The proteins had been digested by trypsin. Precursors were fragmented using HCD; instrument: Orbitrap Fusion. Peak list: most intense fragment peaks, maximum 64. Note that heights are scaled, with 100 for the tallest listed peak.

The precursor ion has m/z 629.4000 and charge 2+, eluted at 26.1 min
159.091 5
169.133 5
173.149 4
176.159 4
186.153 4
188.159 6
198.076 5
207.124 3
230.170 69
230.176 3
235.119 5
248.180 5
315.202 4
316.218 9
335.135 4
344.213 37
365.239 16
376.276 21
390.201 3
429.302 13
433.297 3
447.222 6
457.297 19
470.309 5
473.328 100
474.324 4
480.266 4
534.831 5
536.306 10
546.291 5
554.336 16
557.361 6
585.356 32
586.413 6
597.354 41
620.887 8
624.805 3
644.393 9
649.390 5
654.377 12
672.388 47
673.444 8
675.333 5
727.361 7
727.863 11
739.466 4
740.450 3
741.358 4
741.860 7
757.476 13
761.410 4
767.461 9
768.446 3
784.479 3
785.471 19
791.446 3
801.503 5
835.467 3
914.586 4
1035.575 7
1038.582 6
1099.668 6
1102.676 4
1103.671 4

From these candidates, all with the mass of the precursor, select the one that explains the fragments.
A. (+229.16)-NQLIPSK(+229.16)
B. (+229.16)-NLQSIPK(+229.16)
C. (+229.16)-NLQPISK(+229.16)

Option B: (+229.16)-NLQSIPK(+229.16). Matches among the b and y ions: 5 for A, 11 for B and 7 for C.

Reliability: near certain
Assignments: y2 (473.328), tag ion (230.170), b4 (672.388), b1 (344.213), b3 (585.356), y1 (376.276), b5 (785.471), b2 (457.297), a2 (429.302), a5 (757.476), b4-H2O (654.377), b5-H2O (767.461), a1 (316.218), a4 (644.393), y4 (673.444), precursor-NH3(2+) (620.887), y3 (586.413), a3 (557.361), y5 (801.503), y6 (914.586), y5-NH3 (784.479), b5-NH3 (768.446)